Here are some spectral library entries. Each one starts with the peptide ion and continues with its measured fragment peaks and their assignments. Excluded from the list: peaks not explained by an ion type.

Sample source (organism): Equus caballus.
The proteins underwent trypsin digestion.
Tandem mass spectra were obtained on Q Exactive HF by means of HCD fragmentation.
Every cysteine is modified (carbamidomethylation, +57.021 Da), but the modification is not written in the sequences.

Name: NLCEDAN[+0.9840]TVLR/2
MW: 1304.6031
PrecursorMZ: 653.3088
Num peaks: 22
133.043 22 Imm-C(cam)
158.092 7 y1-NH3
173.128 6 TV-CO internal
175.119 34 y1
183.113 20 TV-H2O internal
200.139 100 a2
201.125 6 TV internal
228.134 25 b2
262.084 9 CE-CO internal
288.203 9 y2
290.080 10 CE internal
388.162 11 b3
405.107 7 CED internal
488.319 32 y4
603.347 13 y5
674.384 34 y6
789.409 45 y7
900.441 11 y8-H2O
901.433 6 y8-NH3
918.454 43 y8
1061.450 7 y9-NH3
1078.482 74 y9
Confidence: firm, 99%